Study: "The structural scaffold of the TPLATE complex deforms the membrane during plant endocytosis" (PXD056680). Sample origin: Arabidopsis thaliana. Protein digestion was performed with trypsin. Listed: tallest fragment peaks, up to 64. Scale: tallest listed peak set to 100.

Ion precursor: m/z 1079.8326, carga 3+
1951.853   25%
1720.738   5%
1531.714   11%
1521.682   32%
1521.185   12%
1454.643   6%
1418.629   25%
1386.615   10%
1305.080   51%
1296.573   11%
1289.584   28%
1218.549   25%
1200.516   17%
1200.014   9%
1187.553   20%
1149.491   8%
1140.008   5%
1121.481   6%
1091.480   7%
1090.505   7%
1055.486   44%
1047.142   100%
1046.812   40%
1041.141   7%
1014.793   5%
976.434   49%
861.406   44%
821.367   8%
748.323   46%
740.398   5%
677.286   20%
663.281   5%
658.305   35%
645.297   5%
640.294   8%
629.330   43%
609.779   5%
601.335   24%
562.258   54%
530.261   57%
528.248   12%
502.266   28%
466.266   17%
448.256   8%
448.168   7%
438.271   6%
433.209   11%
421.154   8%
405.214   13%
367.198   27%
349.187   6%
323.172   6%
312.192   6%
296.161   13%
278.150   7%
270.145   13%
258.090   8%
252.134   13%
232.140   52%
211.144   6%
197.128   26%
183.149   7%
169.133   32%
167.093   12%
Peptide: VPPTAYPLTGSSDPC[Carbamidomethyl]YIEAYH[Carbamidomethyl]LADTNDGR
Probability: 90%
Modifications: carbamidomethylation on C15 and carbamidomethylation on H21
Elemental formula: C141H209N37O49S
Calculated mass: 3236.4721 Da
Precursor mass error: +1.2 ppm
Share of listed intensity explained: 84%
Bonds covered: 17 of 28
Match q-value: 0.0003
Stretches of unproven order: P3-A5, P7-L8, G10-D13, P14-Y16, T25-D27, G28-R29
Peak identities:
mz,ion
169.133,a2
183.149,int. PL-CO
197.128,b2
211.144,int. PL
232.140,y2
252.134,int. PTA-H2O
258.090,int. PC[Carbamidomethyl]
270.145,int. PTA
278.150,int. PPT-H2O
296.161,int. PPT
312.192,int. PLT
367.198,int. PPTA
421.154,int. PC[Carbamidomethyl]Y
433.209,int. PTAY
438.271,a5
448.256,b5-H2O
466.266,b5
528.248,y9++
530.261,int. PPTAY
562.258,y5
601.335,a6
609.779,y10++
629.330,b6
645.297,y11++
663.281,int. PC[Carbamidomethyl]YIE
677.286,y6
748.323,y7
861.406,y8
976.434,y16++
1046.812,y28+++
1047.142,y28+++ isotope
1055.486,y9
1149.491,y20++
1200.014,y21++
1200.516,y21++ isotope
1218.549,y10
1289.584,y11
1296.573,y23-NH3++
1305.080,y23++
1386.615,y24++
1418.629,y12
1521.185,y27++
1521.682,y27++ isotope
1531.714,y13
1951.853,y16